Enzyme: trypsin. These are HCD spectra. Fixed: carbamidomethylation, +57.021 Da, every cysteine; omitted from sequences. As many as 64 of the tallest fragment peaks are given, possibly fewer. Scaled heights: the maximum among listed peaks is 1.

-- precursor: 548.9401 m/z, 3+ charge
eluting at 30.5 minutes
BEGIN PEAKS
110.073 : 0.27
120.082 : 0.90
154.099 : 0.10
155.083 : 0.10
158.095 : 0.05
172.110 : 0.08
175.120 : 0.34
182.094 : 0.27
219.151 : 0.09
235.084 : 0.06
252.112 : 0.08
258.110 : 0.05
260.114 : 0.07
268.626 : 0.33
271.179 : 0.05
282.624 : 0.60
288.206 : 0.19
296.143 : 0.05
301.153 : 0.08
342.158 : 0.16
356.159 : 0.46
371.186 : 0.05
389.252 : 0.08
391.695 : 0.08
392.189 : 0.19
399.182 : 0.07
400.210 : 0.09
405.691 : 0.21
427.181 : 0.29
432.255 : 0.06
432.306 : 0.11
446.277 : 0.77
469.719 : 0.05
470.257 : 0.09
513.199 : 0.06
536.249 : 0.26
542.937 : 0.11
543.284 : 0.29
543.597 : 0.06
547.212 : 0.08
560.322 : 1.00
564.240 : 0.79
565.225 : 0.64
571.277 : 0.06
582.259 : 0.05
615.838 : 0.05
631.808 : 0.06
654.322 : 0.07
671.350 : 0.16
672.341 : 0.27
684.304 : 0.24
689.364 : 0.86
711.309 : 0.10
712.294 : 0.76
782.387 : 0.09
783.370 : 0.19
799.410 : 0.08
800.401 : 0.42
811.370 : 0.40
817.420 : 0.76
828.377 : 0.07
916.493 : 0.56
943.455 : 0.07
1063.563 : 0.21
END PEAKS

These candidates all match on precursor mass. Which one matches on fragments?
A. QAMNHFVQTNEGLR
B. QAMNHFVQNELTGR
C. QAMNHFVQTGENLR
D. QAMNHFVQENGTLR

Candidate D. How many b and y ions match? 7 for A, 7 for B, 7 for C and 9 for D.

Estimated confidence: very strong, 99%
Fragment assignments:
imm(H) 110.073
imm(F) 120.082
y1-NH3 158.095
a2 172.110
y1 175.120
b2-H2O 182.094
internal NH 252.112
internal QE 258.110
y2-NH3 271.179
b5-H2O^2 282.624
y2 288.206
b6-H2O^2 356.159
y3 389.252
internal NHF 399.182
y7-H2O^2 400.210
b7-H2O^2 405.691
b4-H2O 427.181
y4 446.277
b8-H2O^2 469.719
precursor-H2O^3 542.937
y5 560.322
b5-H2O 564.240
b5-NH3 565.225
y6-H2O 671.350
y6-NH3 672.341
y6 689.364
b6-H2O 711.309
b6-NH3 712.294
y7-H2O 799.410
y7-NH3 800.401
b7-NH3 811.370
y7 817.420
y8 916.493
y9 1063.563